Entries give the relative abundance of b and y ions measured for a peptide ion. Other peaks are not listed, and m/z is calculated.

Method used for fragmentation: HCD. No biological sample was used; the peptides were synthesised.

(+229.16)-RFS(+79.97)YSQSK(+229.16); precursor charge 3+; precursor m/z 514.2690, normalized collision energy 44
193.64 / 680 (b1++)
267.17 / 80 (b2++)
376.28 / 1000 (y1)
386.27 / 220 (b1)
463.31 / 940 (y2)
533.34 / 170 (b2)
591.37 / 260 (y3)
678.40 / 170 (y4)

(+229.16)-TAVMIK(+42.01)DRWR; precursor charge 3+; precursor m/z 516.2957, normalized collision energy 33
175.12 / 350 (y1)
259.15 / 1000 (y3++)
316.67 / 60 (y4++)
331.22 / 40 (b1)
361.20 / 100 (y2)
401.72 / 40 (y5++)
402.26 / 160 (b2)
458.26 / 60 (y6++)
501.32 / 800 (b3)
517.30 / 250 (y3)
593.84 / 340 (b8++)
608.83 / 160 (y9++)
632.36 / 560 (b4)
686.88 / 120 (b9++)
745.45 / 200 (b5)
1030.58 / 260 (b7)

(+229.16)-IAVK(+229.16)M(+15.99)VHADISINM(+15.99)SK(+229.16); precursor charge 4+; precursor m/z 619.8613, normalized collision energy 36
305.68 / 30 (y3++)
343.25 / 40 (b1)
362.70 / 60 (y4++)
376.28 / 270 (y1)
414.29 / 30 (b2)
418.60 / 180 (b7+++)
435.81 / 80 (b4++)
442.28 / 100 (b8+++)
463.31 / 470 (y2)
480.62 / 1000 (b9+++)
509.33 / 220 (b5++)
513.36 / 30 (b3)
518.31 / 120 (b10+++)
547.33 / 270 (b11+++)
558.86 / 180 (b6++)
585.02 / 10 (b12+++)
610.34 / 160 (y3)
623.03 / 60 (b13+++)
627.39 / 130 (b7++)
662.91 / 50 (b8++)
720.43 / 290 (b9++)
724.39 / 230 (y4)
776.97 / 60 (b10++)
820.48 / 120 (b11++)
837.47 / 30 (y5)
924.50 / 50 (y6)
934.05 / 10 (b13++)

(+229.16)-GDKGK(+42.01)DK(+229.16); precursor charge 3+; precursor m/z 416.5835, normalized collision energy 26
265.66 / 20 (b3++)
331.21 / 120 (y3++)
359.72 / 80 (y4++)
376.28 / 430 (y1)
379.22 / 210 (b5++)
436.74 / 50 (b6++)
491.30 / 1000 (y2)
530.31 / 160 (b3)
587.34 / 70 (b4)
661.41 / 40 (y3)
718.43 / 30 (y4)

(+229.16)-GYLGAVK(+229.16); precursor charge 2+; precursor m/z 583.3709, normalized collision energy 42
287.19 / 640 (b1)
376.28 / 1000 (y1)
450.26 / 920 (b2)
475.34 / 430 (y2)
546.38 / 240 (y3)
563.34 / 440 (b3)
603.40 / 710 (y4)
620.36 / 530 (b4)
691.40 / 790 (b5)
716.49 / 310 (y5)
790.47 / 300 (b6)
879.55 / 110 (y6)

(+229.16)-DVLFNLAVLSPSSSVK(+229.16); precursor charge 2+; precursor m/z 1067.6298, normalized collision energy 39
345.20 / 1000 (b1)
376.28 / 640 (y1)
444.27 / 940 (b2)
475.34 / 200 (y2)
557.35 / 930 (b3)
562.38 / 200 (y3)
649.41 / 180 (y4)
704.42 / 530 (b4)
736.44 / 70 (y5)
818.46 / 960 (b5)
833.49 / 760 (y6)
920.53 / 440 (y7)
931.55 / 550 (b6)
1002.58 / 620 (b7)
1033.61 / 290 (y8)
1101.65 / 280 (b8)
1132.68 / 150 (y9)
1203.71 / 160 (y10)
1214.73 / 90 (b9)
1301.77 / 40 (b10)
1316.80 / 50 (y11)
1430.84 / 50 (y12)
1577.91 / 30 (y13)